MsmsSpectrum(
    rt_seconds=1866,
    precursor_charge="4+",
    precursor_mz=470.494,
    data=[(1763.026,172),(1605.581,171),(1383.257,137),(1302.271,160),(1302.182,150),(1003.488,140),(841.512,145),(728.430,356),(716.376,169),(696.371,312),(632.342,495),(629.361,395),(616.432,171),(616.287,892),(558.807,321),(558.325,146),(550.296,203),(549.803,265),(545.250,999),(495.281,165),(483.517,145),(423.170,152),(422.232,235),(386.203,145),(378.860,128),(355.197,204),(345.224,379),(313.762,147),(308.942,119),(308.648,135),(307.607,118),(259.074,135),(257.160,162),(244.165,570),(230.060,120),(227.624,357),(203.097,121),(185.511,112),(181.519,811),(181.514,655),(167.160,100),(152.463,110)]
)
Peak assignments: 244.165 (y2) | 558.325 (y5) | 629.361 (y6) | 728.430 (y7) | 841.512 (y8) | 558.807 (y10²⁺) | 632.342 (y11²⁺) | 696.371 (y13²⁺) | 257.160 (b3) | 545.250 (b6) | 616.287 (b7) | 308.648 (b7²⁺) | 355.197 (y3-H2O) | 549.803 (y10-H2O²⁺) | 550.296 (y10-NH3²⁺) | 386.203 (internal-AGKE) | 423.170 (internal-FQM(+15.99))
Best candidate: KGAAC(+57.02)GAFQM(+15.99)IVAGKEPK, probability 0.99
Mods: carbamidomethylation on C5 and oxidation on M10
Elemental formula: C81H135N23O24S2
Calculated monoisotopic mass: 1877.9492 Da
Intensity explained: 53%
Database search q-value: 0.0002
Stretches of unproven order: K1-A3, A4-C5, Q9-M10, G14-E16, P17-K18

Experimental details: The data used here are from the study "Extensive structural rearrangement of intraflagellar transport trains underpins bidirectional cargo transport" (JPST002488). Organism(s): Chlamydomonas reinhardtii. Experimental condition: strain: CC-4422 (dhc1b-3, mt+); genotype: dhc1b-3 temperature-sensitive dynein-2 heavy chain mutant; material: cilia; treatment: 34 °C for 10 hours, in situ DSSO cross-linking; medium: Tris-acetate-phosphate (TAP); extract: DSSO cross-linked peptides, size exclusion chromatography fraction; fraction: SEC C4. Digestion of the proteins employed trypsin. The peptides were measured on Orbitrap Eclipse.